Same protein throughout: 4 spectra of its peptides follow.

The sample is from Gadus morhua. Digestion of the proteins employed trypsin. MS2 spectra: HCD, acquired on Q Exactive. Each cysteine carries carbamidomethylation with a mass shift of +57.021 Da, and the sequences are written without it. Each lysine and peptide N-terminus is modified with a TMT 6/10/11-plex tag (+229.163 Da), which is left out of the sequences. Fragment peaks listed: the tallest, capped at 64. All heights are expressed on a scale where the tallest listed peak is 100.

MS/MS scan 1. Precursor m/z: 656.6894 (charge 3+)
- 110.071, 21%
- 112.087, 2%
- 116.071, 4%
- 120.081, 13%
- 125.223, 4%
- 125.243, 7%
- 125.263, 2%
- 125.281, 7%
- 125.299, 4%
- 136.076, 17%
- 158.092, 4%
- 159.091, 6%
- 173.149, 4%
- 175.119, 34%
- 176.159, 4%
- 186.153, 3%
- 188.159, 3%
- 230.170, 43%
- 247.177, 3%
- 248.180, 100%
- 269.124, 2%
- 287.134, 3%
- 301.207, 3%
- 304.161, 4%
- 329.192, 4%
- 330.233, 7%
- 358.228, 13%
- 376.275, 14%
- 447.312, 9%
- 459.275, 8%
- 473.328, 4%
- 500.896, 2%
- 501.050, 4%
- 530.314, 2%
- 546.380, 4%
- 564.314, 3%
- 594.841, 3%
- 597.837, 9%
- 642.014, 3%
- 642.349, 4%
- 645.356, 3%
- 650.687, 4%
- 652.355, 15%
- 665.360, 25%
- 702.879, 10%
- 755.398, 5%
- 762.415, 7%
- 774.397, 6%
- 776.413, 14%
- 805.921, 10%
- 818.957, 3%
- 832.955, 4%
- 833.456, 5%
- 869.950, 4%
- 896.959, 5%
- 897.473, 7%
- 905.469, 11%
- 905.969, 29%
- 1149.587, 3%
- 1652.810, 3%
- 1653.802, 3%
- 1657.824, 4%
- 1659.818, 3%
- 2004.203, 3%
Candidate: QTWEGKDTFIER
Probability: 99%
Annotation: {"y1 +R": 175.119, "y2 +E": 304.161, "y4 +FI": 564.314, "y5 +T": 665.360, "y8++ +GKD": 597.837, "y10++ +WE": 755.398, "y11++ +T": 805.921, "b1 +Q": 358.228, "b2 +T": 459.275, "b3 +W": 645.356, "b4 +E": 774.397, "b6++ +GK": 594.841, "b7++ +D": 652.355, "b8++ +T": 702.879, "b9++ +F": 776.413, "b10++ +I": 832.955, "b11++ +E": 897.473, "y1-NH3": 158.092, "y2-NH3": 287.134, "a1": 330.233, "precursor-H2O+++": 650.687, "internal-GKD": 530.314, "immonium R-NH3": 112.087, "immonium F": 120.081, "immonium W": 159.091, "tag ion": 230.170, "b10++ M+1": 833.456}

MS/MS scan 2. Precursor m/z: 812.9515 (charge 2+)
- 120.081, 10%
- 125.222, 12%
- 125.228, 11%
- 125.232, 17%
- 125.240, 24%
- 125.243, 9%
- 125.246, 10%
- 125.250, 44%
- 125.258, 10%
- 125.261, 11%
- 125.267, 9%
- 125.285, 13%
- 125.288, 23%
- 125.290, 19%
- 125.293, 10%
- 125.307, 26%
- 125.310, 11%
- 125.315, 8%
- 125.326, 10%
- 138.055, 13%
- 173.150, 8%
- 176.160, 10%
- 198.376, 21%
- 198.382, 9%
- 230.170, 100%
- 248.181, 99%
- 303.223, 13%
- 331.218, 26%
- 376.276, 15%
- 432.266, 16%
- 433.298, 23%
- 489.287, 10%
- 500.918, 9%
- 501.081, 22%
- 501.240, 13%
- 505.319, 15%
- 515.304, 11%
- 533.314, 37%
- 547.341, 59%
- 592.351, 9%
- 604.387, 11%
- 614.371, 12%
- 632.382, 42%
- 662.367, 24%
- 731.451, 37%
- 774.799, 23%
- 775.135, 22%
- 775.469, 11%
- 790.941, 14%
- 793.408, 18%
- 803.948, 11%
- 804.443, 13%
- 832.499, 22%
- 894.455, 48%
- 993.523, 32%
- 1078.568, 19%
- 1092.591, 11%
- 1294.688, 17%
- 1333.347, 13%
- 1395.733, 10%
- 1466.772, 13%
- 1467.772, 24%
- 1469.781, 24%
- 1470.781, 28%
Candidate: TTTVVTMDNGK
Probability: 99%
Annotation: {"y1 +K": 376.276, "y2 +G": 433.298, "y3 +N": 547.341, "y4 +D": 662.367, "y5 +M": 793.408, "y6 +T": 894.455, "y7 +V": 993.523, "y8 +V": 1092.591, "y10 +TT": 1294.688, "b1 +T": 331.218, "b2 +T": 432.266, "b3 +T": 533.314, "b4 +V": 632.382, "b5 +V": 731.451, "b6 +T": 832.499, "b8 +MD": 1078.568, "b3-H2O": 515.304, "b4-H2O": 614.371, "a1": 303.223, "a3": 505.319, "a4": 604.387, "precursor-H2O++": 803.948, "precursor-NH3++": 804.443, "tag ion": 230.170}

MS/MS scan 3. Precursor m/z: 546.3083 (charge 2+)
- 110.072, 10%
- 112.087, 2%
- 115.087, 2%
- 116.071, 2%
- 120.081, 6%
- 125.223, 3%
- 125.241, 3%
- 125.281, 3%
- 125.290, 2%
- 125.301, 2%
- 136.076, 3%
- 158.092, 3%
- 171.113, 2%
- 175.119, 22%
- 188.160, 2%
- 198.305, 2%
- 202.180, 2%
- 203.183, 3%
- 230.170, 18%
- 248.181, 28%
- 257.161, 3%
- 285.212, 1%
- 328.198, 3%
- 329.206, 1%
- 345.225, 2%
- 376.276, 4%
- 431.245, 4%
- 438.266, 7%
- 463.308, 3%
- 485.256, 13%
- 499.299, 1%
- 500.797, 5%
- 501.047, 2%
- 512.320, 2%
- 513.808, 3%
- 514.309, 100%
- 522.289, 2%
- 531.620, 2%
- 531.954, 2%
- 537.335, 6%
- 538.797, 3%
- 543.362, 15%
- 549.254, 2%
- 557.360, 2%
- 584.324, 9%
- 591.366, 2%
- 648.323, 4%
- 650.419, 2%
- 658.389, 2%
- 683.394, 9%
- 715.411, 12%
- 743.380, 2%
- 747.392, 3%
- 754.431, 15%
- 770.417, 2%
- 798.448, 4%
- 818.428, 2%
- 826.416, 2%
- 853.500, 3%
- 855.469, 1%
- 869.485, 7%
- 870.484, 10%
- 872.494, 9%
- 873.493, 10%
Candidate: M(+15.99)GDVVAVR
Probability: 99%
Annotation: {"y1 +R": 175.119, "y3 +AV": 345.225, "y5 +VV": 543.362, "y6 +D": 658.389, "y7 +G": 715.411, "b3 +M(+15.99)GD": 549.254, "b4 +V": 648.323, "b5 +V": 747.392, "b6 +A": 818.428, "y1-NH3": 158.092, "y2-NH3": 257.161, "y3-NH3": 328.198, "b3-CH4SO": 485.256, "b4-CH4SO": 584.324, "b5-CH4SO": 683.394, "b6-CH4SO": 754.431, "b7-CH4SO": 853.500, "precursor-CH4SO++": 514.309, "immonium R-NH3": 112.087, "tag ion": 230.170}

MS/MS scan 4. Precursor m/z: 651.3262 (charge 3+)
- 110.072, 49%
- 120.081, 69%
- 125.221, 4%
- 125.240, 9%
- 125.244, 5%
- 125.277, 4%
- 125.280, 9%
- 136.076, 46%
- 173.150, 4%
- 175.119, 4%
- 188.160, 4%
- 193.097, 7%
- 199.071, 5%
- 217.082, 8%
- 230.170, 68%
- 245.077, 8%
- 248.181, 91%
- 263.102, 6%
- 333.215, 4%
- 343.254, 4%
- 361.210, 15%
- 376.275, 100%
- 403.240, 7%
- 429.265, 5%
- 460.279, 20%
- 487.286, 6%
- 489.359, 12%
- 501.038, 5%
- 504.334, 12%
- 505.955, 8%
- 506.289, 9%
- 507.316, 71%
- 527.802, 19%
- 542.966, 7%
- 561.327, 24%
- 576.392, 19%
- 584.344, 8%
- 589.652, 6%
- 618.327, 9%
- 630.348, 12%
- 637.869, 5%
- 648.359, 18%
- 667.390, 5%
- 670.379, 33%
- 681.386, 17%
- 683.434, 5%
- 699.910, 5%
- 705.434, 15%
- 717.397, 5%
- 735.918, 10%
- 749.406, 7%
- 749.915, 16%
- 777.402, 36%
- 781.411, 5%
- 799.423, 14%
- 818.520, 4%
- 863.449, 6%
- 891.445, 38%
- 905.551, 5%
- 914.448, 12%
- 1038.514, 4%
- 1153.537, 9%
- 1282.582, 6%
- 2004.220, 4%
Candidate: MVTSENFDEYMK
Probability: 99%
Annotation: {"y1 +K": 376.275, "y2 +M": 507.316, "y3 +Y": 670.379, "y4 +E": 799.423, "y5 +D": 914.448, "b1 +M": 361.210, "b2 +V": 460.279, "b3 +T": 561.327, "b4 +S": 648.359, "b5 +E": 777.402, "b6 +N": 891.445, "b7 +F": 1038.514, "b8 +D": 1153.537, "b9 +E": 1282.582, "y4-H2O": 781.411, "b4-H2O": 630.348, "a1": 333.215, "a5": 749.406, "a6": 863.449, "internal-SE-H2O": 199.071, "internal-SE": 217.082, "internal-DE": 245.077, "internal-FD": 263.102, "immonium F": 120.081, "immonium Y": 136.076, "tag ion": 230.170}

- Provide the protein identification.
  Cellular retinoic acid-binding protein 1 (LOC115535639, A0A8C4ZEE4).

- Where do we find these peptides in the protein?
  MVTSENFDEYMK (11-22), TTTVVTMDNGK (81-91), QTWEGKDTFIER (96-107), MGDVVAVR (120-127).

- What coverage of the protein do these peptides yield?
  43 of 132 residues (33%).